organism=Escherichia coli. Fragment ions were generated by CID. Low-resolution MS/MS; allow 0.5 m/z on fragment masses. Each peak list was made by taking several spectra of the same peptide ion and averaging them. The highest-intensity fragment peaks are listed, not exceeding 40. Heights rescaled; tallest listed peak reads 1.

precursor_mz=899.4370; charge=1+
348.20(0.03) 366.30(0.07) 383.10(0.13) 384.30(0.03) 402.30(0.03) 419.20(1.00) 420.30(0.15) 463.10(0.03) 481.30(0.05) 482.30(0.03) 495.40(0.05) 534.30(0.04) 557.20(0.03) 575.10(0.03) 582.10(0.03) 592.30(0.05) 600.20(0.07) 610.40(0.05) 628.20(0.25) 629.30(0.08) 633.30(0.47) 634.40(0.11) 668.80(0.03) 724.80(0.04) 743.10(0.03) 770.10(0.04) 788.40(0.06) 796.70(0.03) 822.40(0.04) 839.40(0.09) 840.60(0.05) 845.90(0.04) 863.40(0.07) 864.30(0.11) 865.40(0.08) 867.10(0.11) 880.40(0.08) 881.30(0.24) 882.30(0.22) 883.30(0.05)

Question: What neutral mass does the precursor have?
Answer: 898.430 Da, i.e. (m/z − 1.00728) × 1.

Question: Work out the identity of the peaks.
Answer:
419.20: y3 +FPR
633.30: y5 +VD
628.20: b5
881.30: precursor-H2O
420.30: y3 M+1
629.30: b5 M+1
634.40: y5 M+1

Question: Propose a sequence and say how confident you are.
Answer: HEVDFPR
Conf.: 98%

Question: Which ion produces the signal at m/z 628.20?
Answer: m/z 628.20 is due to b5, that is, the first 5 residues (HEVDF), charge 1+.